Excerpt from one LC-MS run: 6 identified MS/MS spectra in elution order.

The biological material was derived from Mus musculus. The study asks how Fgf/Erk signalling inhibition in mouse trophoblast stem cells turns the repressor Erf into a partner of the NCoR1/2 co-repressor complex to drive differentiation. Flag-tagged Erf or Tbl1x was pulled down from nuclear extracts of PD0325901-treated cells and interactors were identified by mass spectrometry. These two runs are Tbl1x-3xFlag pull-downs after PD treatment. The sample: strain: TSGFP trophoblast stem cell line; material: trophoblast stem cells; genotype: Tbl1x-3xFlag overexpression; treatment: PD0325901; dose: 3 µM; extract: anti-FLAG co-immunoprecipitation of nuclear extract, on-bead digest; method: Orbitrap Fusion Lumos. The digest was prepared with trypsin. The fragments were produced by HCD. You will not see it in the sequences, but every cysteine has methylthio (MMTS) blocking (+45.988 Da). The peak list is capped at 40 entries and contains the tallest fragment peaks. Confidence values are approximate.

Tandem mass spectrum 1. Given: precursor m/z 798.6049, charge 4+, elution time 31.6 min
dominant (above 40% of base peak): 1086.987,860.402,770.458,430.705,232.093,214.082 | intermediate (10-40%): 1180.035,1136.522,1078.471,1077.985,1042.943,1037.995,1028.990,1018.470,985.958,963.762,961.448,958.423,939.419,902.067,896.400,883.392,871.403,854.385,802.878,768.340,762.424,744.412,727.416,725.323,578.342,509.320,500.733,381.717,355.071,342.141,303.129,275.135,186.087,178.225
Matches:
1. SSGAGQGSSNSVSDTGAHGVQGSSAGTPSS(+79.97)PHKK (confidence 85%)
Calculated monoisotopic mass: 3190.3913 Da; Explained intensity: 73%; Bond coverage: 13 of 33; Protein's organism: Mus musculus; Precursor neutral mass: 3190.390 Da
Fragment ions: 186.087 -> GQ internal, 214.082 -> b3-H2O, 232.093 -> b3, 275.135 -> a4, 303.129 -> b4, 342.141 -> b5-H2O, 381.717 -> y7-H3PO4²⁺, 430.705 -> y7²⁺, 500.733 -> y9-H2O²⁺, 509.320 -> y4, 578.342 -> y5-H3PO4, 762.424 -> y7-H3PO4, 802.878 -> y16²⁺, 860.402 -> y7, 871.403 -> y17²⁺, 902.067 -> y28³⁺, 961.448 -> y8, 963.762 -> y30³⁺, 985.958 -> y20²⁺, 1018.470 -> y9, 1037.995 -> y22-H3PO4²⁺, 1042.943 -> b24-H2O²⁺, 1077.985 -> y22-H2O²⁺, 1078.471 -> b25-H2O²⁺, 1086.987 -> y22²⁺, 1136.522 -> y23²⁺, 1180.035 -> y24²⁺

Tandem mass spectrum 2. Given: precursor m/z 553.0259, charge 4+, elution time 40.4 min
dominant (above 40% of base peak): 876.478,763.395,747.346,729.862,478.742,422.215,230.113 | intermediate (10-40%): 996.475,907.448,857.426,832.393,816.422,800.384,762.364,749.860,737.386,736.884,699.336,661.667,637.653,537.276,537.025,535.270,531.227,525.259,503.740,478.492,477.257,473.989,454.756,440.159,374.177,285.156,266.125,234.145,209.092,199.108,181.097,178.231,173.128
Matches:
1. EPAPTLTTGESKPHSGPGTESK selected as M+1 (confidence 90%)
Calculated monoisotopic mass: 2207.0706 Da; Explained intensity: 28%; Bond coverage: 8 of 21; Protein's organism: Mus musculus; Precursor neutral mass: 2208.074 Da (M+1 peak)
Fragment ions: 199.108 -> a2, 209.092 -> b2-H2O, 234.145 -> y2, 478.492 -> y19⁴⁺, 478.742 -> y19⁴⁺ 13C, 637.653 -> y19³⁺, 699.336 -> y14²⁺, 749.860 -> y15²⁺, 762.364 -> y8, 800.384 -> y16²⁺, 907.448 -> y18²⁺, 996.475 -> y10

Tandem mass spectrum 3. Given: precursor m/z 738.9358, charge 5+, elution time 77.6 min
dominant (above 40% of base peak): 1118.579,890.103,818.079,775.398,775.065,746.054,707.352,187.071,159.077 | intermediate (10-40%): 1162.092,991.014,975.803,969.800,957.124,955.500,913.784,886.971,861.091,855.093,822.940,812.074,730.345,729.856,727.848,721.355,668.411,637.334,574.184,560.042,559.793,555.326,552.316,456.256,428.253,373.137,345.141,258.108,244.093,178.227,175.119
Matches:
1. DAGECGSVGEASEESPSAAHQWRPHADAQKPSPVR selected as M+1 (confidence 90%)
Calculated monoisotopic mass: 3688.6383 Da; Explained intensity: 73%; Bond coverage: 16 of 34; Protein's organism: Mus musculus; Precursor neutral mass: 3689.643 Da (M+1 peak)
Fragment ions: 159.077 -> a2, 175.119 -> y1, 187.071 -> b2, 244.093 -> b3, 258.108 -> AGE internal, 345.141 -> a4, 373.137 -> b4, 555.326 -> y5, 637.334 -> y16³⁺, 746.054 -> y20³⁺, 775.065 -> y21³⁺, 775.398 -> y21³⁺ 13C, 818.079 -> y22³⁺, 822.940 -> y14²⁺, 861.091 -> y23³⁺, 886.971 -> y15²⁺, 890.103 -> y24³⁺, 913.784 -> y25³⁺, 955.500 -> y16²⁺, 975.803 -> y27³⁺, 991.014 -> y17²⁺, 1118.579 -> y20²⁺, 1162.092 -> y21²⁺

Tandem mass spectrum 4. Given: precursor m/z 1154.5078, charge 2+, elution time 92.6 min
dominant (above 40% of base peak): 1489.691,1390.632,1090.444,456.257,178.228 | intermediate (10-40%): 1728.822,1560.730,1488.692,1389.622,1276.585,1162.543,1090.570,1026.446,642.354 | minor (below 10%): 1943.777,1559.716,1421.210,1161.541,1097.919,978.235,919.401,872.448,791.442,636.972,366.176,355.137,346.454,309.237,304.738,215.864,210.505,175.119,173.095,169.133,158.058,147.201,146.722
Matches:
1. VGECSGPAAVNNSSDTESVPSPR selected as M+2 (confidence 90%)
Calculated monoisotopic mass: 2304.9951 Da; Explained intensity: 50%; Bond coverage: 8 of 22; Protein's organism: Mus musculus; Precursor neutral mass: 2307.001 Da (M+2 peak)
Fragment ions: 175.119 -> y1, 456.257 -> y4, 642.354 -> y6, 872.448 -> y8, 1161.541 -> y11, 1162.543 -> y11 13C, 1389.622 -> y13, 1390.632 -> y13 13C, 1488.692 -> y14, 1489.691 -> y14 13C, 1559.716 -> y15, 1560.730 -> y15 13C

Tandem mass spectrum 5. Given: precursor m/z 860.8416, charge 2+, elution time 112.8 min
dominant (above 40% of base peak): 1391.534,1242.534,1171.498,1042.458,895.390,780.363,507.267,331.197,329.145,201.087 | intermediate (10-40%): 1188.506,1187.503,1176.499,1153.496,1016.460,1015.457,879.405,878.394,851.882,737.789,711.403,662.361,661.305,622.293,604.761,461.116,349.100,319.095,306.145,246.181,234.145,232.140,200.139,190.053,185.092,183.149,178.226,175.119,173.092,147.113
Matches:
1. AEQCAEFDGTDFQGR selected as M+1 (confidence 99%)
Calculated monoisotopic mass: 1718.6665 Da; Explained intensity: 59%; Bond coverage: 11 of 14; Protein's organism: Mus musculus; Precursor neutral mass: 1719.669 Da (M+1 peak)
Fragment ions: 173.092 -> a2, 175.119 -> y1, 201.087 -> b2, 232.140 -> y2, 329.145 -> b3, 349.100 -> QCA internal, 461.116 -> b4-NH3, 507.267 -> y4, 622.293 -> y5, 780.363 -> y7, 895.390 -> y8, 1042.458 -> y9, 1153.496 -> y10-H2O, 1171.498 -> y10, 1242.534 -> y11, 1391.534 -> y12

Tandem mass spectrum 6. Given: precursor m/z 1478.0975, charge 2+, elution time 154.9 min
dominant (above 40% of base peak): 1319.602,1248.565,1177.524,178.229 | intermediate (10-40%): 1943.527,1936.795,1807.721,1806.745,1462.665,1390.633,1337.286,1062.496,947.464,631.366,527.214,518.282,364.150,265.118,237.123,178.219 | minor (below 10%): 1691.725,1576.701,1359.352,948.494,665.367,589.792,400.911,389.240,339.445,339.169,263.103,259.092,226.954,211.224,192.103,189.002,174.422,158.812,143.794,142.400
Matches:
1. YTFDFSEEEDDDAAAADDSNDLEELK selected as M+1 (confidence 99%)
Calculated monoisotopic mass: 2953.1785 Da; Explained intensity: 60%; Bond coverage: 14 of 25; Protein's organism: Mus musculus; Precursor neutral mass: 2954.180 Da (M+1 peak)
Fragment ions: 237.123 -> a2, 259.092 -> EE internal, 263.103 -> FD internal, 265.118 -> b2, 364.150 -> TFD internal, 389.240 -> y3, 518.282 -> y4, 527.214 -> b4, 631.366 -> y5, 947.464 -> y8, 1062.496 -> y9, 1177.524 -> y10, 1248.565 -> y11, 1319.602 -> y12, 1390.633 -> y13, 1576.701 -> y15, 1691.725 -> y16, 1806.745 -> y17